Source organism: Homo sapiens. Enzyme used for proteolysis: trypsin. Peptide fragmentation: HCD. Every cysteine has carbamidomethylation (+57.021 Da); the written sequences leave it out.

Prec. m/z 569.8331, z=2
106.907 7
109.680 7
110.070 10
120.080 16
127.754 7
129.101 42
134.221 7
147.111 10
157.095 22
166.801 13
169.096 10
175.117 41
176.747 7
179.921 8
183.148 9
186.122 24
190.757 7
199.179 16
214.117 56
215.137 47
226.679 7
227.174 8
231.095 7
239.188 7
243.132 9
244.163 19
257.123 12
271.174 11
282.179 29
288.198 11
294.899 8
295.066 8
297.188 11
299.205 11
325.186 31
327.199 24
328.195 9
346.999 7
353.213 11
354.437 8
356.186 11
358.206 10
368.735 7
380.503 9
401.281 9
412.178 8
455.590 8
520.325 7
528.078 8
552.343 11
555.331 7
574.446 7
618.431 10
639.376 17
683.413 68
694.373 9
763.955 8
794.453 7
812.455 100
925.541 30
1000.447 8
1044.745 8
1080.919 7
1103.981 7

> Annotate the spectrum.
{"169.096": "int PA", "175.117": "y1", "186.122": "a2", "199.179": "int LI-CO", "214.117": "b2", "215.137": "int IE-CO", "227.174": "int LI", "243.132": "int IE", "271.174": "y2-NH3", "282.179": "int PAL", "288.198": "y2", "299.205": "a3", "327.199": "b3", "401.281": "y3", "412.178": "int ENPA", "552.343": "y5-NH3", "683.413": "y6", "812.455": "y7", "925.541": "y8"}

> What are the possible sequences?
{"[Carbamyl]-GLIENPALLR": "confident, 99%"}

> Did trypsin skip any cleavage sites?
No site was missed.

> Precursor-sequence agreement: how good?
The deviation from the calculated m/z of 569.8326 is +0.9 ppm.

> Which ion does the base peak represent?
m/z 812.455, ion y7, the last 7 residues (ENPALLR), charge 1+.

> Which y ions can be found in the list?
y1, y2, y3, y6, y7 and y8.